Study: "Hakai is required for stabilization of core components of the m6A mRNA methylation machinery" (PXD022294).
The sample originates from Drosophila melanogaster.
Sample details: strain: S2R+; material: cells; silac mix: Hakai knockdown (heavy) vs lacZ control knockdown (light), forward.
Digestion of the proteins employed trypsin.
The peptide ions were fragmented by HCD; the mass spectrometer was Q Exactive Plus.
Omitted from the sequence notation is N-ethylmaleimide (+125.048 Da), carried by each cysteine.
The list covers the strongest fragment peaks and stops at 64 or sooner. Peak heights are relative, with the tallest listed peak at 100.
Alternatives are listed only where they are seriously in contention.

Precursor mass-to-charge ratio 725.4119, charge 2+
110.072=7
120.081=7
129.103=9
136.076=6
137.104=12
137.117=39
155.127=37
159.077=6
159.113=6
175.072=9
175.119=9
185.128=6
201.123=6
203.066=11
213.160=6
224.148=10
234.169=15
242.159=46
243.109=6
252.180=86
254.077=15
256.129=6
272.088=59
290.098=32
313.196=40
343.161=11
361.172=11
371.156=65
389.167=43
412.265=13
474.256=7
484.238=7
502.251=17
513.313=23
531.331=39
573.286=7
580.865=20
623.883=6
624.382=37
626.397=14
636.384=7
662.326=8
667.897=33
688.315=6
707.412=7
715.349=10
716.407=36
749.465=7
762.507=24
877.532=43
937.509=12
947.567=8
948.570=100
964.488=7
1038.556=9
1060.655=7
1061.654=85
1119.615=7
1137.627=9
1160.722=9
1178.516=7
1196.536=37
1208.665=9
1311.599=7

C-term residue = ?
Lysine, K.

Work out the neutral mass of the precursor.
Using (m/z − 1.00728) × 2, the mass is 1448.809 Da.

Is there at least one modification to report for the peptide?
Yep: a heavy SILAC label on K8 and a heavy SILAC label on K14.

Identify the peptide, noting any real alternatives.
DSSVLADK(+8)ITVASK(+8) - confident

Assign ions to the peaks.
155.127: y1, 242.159: y2, 313.196: y3, 412.265: y4, 513.313: y5, 626.397: y6, 762.507: y7, 877.532: y8, 948.570: y9, 1061.654: y10, 531.331: y10++, 1160.722: y11, 580.865: y11++, 624.382: y12++, 667.897: y13++, 203.066: b2, 290.098: b3, 389.167: b4, 502.251: b5, 573.286: b6, 688.315: b7, 937.509: b9, 1038.556: b10, 1137.627: b11, 1208.665: b12, 137.117: y1-H2O, 224.148: y2-H2O, 272.088: b3-H2O, 371.156: b4-H2O, 484.238: b5-H2O, 1119.615: b11-H2O, 175.072: a2, 361.172: a4, 474.256: a5, 716.407: p-H2O++, 159.077: int(AS), 185.128: int(LA), 201.123: int(TV), 213.160: int(VL)